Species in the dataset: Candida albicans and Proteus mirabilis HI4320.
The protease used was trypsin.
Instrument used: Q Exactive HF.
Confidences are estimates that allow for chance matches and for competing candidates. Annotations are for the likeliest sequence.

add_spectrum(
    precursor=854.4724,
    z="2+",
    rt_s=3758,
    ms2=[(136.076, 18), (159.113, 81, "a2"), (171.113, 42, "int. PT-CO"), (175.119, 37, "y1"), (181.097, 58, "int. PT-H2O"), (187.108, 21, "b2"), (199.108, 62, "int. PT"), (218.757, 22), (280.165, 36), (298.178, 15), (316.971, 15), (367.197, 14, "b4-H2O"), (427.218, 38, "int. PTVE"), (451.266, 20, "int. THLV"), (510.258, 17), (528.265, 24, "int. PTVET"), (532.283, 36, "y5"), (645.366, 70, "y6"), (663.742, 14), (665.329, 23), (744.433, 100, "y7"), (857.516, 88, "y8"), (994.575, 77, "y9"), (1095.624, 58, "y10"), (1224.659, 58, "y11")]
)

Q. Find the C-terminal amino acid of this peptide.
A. It is arginine (R).

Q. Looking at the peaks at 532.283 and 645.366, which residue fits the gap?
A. The two peaks differ by 113.083; this matches leucine or isoleucine (L/I), residue mass 113.084.

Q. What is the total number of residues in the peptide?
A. Residue count: 16.

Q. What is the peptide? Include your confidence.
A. SVPTVETHLVISQAAR (near certain, 99%)

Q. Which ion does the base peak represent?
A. Peak m/z 744.433 -> y7: the last 7 residues (VISQAAR), charge 1+.

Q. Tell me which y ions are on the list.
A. y1, y5, y6, y7, y8, y9, y10 and y11.